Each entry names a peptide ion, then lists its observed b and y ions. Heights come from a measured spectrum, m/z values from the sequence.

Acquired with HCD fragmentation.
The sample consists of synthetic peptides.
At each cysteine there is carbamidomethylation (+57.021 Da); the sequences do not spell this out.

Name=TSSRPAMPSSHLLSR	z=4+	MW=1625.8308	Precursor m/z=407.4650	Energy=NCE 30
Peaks
[175.119,23.4] y1, [189.087,13.5] b2, [262.151,17.9] y2
[299.503,10.7] y8^3, [300.659,2.3] b6^2, [313.193,47.0] y5^2
[356.709,22.6] y6^2, [375.235,69.3] y3, [400.225,14.1] y7^2
[432.220,2.3] b4, [448.751,67.6] y8^2, [480.258,39.7] y13^3
[488.319,100.0] y4, [509.268,66.8] y14^3, [529.273,2.2] b5
[598.316,3.3] y11^2, [600.310,40.8] b6, [625.378,32.1] y5
[712.410,31.0] y6, [731.350,7.0] b7, [799.442,39.4] y7
[896.495,29.2] y8

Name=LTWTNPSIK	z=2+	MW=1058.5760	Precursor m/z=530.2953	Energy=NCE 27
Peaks
[147.113,7.0] y1, [215.139,56.4] b2, [260.197,3.1] y2
[347.229,2.2] y3, [401.218,1.7] b3, [423.229,32.0] y7^2
[444.282,22.8] y4, [473.753,13.3] y8^2, [502.266,1.7] b4
[558.325,18.7] y5, [616.309,0.8] b5, [659.372,52.5] y6
[800.394,0.6] b7, [845.452,100.0] y7, [913.478,0.5] b8
[946.499,22.2] y8

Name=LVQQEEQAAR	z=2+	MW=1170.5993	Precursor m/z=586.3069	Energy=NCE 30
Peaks
[175.119,22.4] y1, [213.160,57.3] b2, [246.156,24.1] y2
[317.193,34.5] y3, [341.218,34.6] b3, [352.172,3.3] y6^2
[416.201,3.1] y7^2, [445.252,28.0] y4, [469.277,6.6] b4
[480.231,93.2] y8^2, [529.765,18.6] y9^2, [574.294,48.1] y5
[598.320,10.1] b5, [703.337,63.3] y6, [831.396,99.0] y7
[959.454,100.0] y8, [1058.522,8.4] y9

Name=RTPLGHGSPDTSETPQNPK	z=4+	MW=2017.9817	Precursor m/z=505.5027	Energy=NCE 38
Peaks
[147.113,9.0] y1, [244.166,30.2] y2, [258.156,10.8] b2
[292.164,32.1] y5^2, [331.690,24.0] b6^2, [342.687,1.8] y6^2
[358.208,29.6] y3, [360.201,33.3] b7^2, [403.717,76.1] b8^2
[468.293,10.6] b4, [486.267,13.8] y4, [501.249,11.7] y9^2
[509.757,54.3] b10^2, [525.314,38.7] b5, [560.281,8.8] b11^2
[583.320,100.0] y5, [603.797,4.5] b12^2, [662.373,21.5] b6
[668.318,1.6] b13^2, [684.367,23.4] y6, [719.395,10.3] b7
[806.427,38.0] b8, [813.410,8.1] y7, [900.442,2.0] y8
[1018.506,4.8] b10

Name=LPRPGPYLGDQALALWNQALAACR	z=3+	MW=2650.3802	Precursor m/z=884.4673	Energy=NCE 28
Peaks
[175.119,7.3] y1, [335.150,13.3] y2, [367.245,6.2] b3
[406.187,25.3] y3, [477.224,47.2] y4, [533.788,6.2] b10^2
[545.267,6.9] y9^2, [590.308,35.6] y5, [597.817,13.0] b11^2
[601.809,7.2] y10^2, [633.336,64.3] b12^2, [661.345,45.6] y6
[689.878,39.5] b13^2, [725.396,100.0] b14^2, [781.436,13.9] b7
[781.938,42.4] b15^2, [789.404,39.3] y7, [874.978,14.9] b16^2
[879.441,25.1] y16^2, [894.520,8.1] b8, [903.447,89.5] y8
[931.999,15.8] b17^2, [996.029,12.7] b18^2, [1031.547,12.2] b19^2
[1066.568,12.6] b10, [1089.526,83.3] y9, [1194.627,6.2] b11
[1202.610,40.7] y10, [1265.664,13.0] b12, [1273.647,34.7] y11
[1378.748,12.2] b13, [1386.731,8.5] y12, [1449.785,15.9] b14
[1562.869,11.9] b15

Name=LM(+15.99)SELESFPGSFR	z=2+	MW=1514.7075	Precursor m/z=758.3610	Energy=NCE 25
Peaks
[175.119,4.5] y1, [261.127,53.0] b2, [322.187,5.6] y2
[348.159,13.2] b3, [409.219,2.2] y3, [466.241,6.8] y4
[477.201,26.1] b4, [520.264,0.4] y9^2, [563.294,100.0] y5
[584.785,0.4] y10^2, [590.285,12.3] b5, [628.301,0.8] y11^2
[701.819,8.8] y12^2, [710.362,26.3] y6, [719.328,11.8] b6
[797.394,59.4] y7, [806.360,6.8] b7, [926.437,55.8] y8
[953.428,9.1] b8, [1039.521,37.3] y9, [1050.481,0.5] b9
[1107.503,0.4] b10, [1168.563,12.0] y10, [1194.535,0.4] b11
[1255.595,88.4] y11, [1341.603,0.6] b12, [1402.631,0.6] y12

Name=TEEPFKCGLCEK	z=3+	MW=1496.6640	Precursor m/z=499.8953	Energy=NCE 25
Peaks
[147.113,2.0] y1, [231.098,35.5] b2, [275.139,0.4] y4^2
[360.140,8.3] b3, [383.665,3.5] y6^2, [436.186,3.8] y3
[447.712,4.7] y7^2, [457.193,0.6] b4, [475.208,0.7] b8^2
[521.246,5.6] y8^2, [549.270,1.9] y4, [569.773,100.0] y9^2
[604.261,0.4] b5, [606.292,6.4] y5, [634.294,57.3] y10^2
[698.815,26.4] y11^2, [766.322,10.0] y6, [894.417,4.7] y7
[1041.486,2.2] y8

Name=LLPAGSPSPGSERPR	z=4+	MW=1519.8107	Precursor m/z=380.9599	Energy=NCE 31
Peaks
[175.119,22.8] y1, [227.175,23.4] b2, [266.812,18.0] y7^3
[272.172,15.7] y2, [351.188,26.4] y6^2, [399.714,100.0] y7^2
[428.273,8.4] y3, [443.230,26.9] y8^2, [491.757,25.9] y9^2
[535.273,4.8] y10^2, [563.784,19.1] y11^2, [599.302,24.4] y12^2
[701.369,6.3] y6, [798.422,14.1] y7, [885.454,7.8] y8

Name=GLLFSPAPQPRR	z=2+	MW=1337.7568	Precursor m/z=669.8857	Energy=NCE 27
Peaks
[171.113,18.0] b2, [175.119,72.3] y1, [284.197,72.1] b3
[411.241,64.6] y7^2, [428.273,19.8] y3, [431.265,18.4] b4
[454.757,50.8] y8^2, [518.297,35.9] b5, [528.291,40.4] y9^2
[584.833,48.0] y10^2, [653.384,33.3] y5, [686.387,9.3] b7
[821.474,100.0] y7, [908.506,48.7] y8, [911.499,6.5] b9
[1055.574,16.8] y9, [1164.652,48.7] b11

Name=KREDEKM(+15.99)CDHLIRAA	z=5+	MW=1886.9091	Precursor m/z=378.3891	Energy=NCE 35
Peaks
[161.092,2.4] y2, [207.627,0.8] b3^2, [215.642,0.4] y4^2
[265.140,3.9] b4^2, [272.184,7.3] y5^2, [285.203,0.5] b2
[317.193,44.7] y3, [329.661,2.5] b5^2, [340.714,12.0] y6^2
[393.709,2.5] b6^2, [410.874,0.5] y10^3, [414.246,1.4] b3
[430.277,100.0] y4, [449.192,0.7] b10^3, [453.888,0.8] y11^3
[478.243,10.2] y8^2, [529.273,4.5] b4, [543.361,28.8] y5
[547.242,1.2] b8^2, [551.760,1.8] y9^2, [658.315,4.8] b5
[680.420,3.6] y6, [795.447,1.6] y7, [955.478,0.5] y8

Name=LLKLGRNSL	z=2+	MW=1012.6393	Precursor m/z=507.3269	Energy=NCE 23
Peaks
[132.102,1.9] y1, [219.134,1.1] y2, [227.175,43.5] b2
[355.270,6.6] b3, [394.243,100.0] y7^2, [398.264,1.4] b7^2
[441.780,8.8] b8^2, [450.785,33.3] y8^2, [468.354,18.7] b4
[489.278,2.7] y4, [546.299,39.1] y5, [659.383,67.0] y6
[681.477,1.0] b6, [787.478,37.7] y7, [900.562,2.9] y8

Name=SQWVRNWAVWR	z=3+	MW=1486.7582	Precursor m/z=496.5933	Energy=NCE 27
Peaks
[175.119,2.1] y1, [216.098,15.6] b2, [230.637,0.4] y3^2
[359.195,0.3] y5^2, [361.198,3.0] y2, [386.198,0.3] b6^2
[402.177,1.5] b3, [460.267,8.8] y3, [479.238,1.6] b7^2
[494.267,6.8] y7^2, [501.246,0.3] b4, [514.757,0.3] b8^2
[531.304,6.7] y4, [543.801,15.7] y8^2, [636.841,100.0] y9^2
[657.347,0.4] b5, [700.870,1.9] y10^2, [717.383,0.8] y5
[771.390,1.9] b6, [831.426,1.0] y6, [957.469,0.3] b7